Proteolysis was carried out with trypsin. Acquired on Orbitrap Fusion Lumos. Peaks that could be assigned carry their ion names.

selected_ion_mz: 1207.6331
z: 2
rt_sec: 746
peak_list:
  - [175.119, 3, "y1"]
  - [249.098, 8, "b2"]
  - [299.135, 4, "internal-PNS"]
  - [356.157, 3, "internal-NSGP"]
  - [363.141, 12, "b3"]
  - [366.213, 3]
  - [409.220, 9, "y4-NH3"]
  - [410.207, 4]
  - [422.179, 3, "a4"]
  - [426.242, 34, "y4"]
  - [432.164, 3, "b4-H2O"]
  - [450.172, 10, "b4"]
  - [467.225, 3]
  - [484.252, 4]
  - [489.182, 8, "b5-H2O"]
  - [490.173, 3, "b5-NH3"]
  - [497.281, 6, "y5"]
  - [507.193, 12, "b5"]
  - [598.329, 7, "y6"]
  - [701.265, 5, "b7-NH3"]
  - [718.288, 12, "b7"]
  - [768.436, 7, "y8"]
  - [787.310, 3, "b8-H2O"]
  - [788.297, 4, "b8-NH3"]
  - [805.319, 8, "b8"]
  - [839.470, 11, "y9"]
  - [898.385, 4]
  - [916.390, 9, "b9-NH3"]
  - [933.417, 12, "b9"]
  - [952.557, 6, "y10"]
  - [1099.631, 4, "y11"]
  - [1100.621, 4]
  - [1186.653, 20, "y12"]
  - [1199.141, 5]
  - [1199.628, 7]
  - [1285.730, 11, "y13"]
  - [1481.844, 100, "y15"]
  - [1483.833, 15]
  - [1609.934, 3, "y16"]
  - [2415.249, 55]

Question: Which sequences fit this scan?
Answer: [Gln->pyro-Glu]-QHNSGPNSKPVVSFIAGLTAPPGR
Est. probability: 0.99